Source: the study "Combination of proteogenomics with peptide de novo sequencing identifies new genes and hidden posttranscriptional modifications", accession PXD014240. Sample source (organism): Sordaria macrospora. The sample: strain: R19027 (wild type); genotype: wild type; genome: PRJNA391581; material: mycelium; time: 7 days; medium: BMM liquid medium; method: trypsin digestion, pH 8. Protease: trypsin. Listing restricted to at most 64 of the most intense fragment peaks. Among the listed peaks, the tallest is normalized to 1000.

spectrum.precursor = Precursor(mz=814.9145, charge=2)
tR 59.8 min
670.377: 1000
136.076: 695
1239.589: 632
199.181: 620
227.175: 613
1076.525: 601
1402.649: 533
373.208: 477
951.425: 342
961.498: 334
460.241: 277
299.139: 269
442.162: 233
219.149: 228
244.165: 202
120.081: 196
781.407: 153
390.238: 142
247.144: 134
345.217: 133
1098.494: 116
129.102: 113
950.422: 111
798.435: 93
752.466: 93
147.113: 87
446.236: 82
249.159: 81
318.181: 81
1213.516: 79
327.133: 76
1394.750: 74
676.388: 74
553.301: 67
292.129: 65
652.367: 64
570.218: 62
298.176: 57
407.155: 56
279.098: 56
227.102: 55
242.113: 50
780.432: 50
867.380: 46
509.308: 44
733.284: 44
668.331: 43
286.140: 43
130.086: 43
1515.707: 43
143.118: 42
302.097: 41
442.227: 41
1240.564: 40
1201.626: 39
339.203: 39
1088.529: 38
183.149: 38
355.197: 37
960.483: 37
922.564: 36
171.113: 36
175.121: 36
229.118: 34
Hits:
1) LLYYDYQPLSPEK [0.99]
PTMs: none; Explained intensity: 74%; Bonds covered: 9 of 12; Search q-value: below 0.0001; Protein match: Formate dehydrogenase (SMACR_02657, A0A8S9A2M9); Position in protein: 265-277; Protein's organism: Sordaria macrospora; Neutral mass: 1627.814 Da; Termini: one end was not made by the enzyme; Residues whose order the peaks leave open: P8-L9, P11-E12
Fragment matches: 129.102 y1-H2O, 130.086 y1-NH3, 136.076 imm. Y, 147.113 y1, 199.181 a2, 227.102 int. PE, 227.175 b2, 279.098 int. YD, 292.129 int. YQ, 298.176 int. PLS, 299.139 int. YY-CO, 327.133 int. YY, 339.203 int. QPL, 355.197 y3-H2O, 373.208 y3, 390.238 b3, 407.155 int. DYQ, 442.162 int. YYD, 442.227 y4-H2O, 460.241 y4, 553.301 b4, 570.218 int. YDYQ, 652.367 y6-H2O, 668.331 b5, 670.377 y6, 780.432 y7-H2O, 781.407 y7-NH3, 798.435 y7, 961.498 y8, 1076.525 y9, 1239.589 y10, 1402.649 y11